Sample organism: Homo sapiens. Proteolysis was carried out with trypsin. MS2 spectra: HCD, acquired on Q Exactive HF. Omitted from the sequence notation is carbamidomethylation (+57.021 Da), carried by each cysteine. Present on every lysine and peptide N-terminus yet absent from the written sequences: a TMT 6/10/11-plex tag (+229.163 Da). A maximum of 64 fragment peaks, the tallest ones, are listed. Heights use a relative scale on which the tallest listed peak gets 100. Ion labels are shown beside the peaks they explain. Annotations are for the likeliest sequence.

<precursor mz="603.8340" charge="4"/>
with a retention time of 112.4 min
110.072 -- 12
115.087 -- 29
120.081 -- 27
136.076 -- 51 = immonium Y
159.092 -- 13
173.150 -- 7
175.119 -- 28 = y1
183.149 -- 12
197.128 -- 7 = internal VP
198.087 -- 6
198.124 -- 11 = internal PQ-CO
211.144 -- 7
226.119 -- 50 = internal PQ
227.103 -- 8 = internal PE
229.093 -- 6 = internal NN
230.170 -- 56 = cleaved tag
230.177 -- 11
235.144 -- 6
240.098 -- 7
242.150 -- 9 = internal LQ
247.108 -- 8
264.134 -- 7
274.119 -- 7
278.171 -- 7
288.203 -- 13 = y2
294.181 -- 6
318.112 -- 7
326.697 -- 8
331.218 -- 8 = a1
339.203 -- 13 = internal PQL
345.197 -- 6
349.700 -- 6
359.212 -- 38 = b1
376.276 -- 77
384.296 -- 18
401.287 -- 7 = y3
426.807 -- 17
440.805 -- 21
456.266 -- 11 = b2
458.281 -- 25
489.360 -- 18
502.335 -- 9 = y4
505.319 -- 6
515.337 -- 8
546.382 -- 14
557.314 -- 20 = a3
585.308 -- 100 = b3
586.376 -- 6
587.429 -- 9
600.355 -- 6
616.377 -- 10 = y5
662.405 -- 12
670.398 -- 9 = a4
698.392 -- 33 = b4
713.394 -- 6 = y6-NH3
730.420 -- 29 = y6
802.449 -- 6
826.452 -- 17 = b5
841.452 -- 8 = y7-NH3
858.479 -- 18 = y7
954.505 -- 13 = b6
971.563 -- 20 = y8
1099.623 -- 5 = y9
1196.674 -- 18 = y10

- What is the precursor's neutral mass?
  2411.307 Da, where the mass equals 4 times (m/z − 1.00728).

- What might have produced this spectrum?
  1. EPELQQYVPQLQNNTILR: very strong, 99%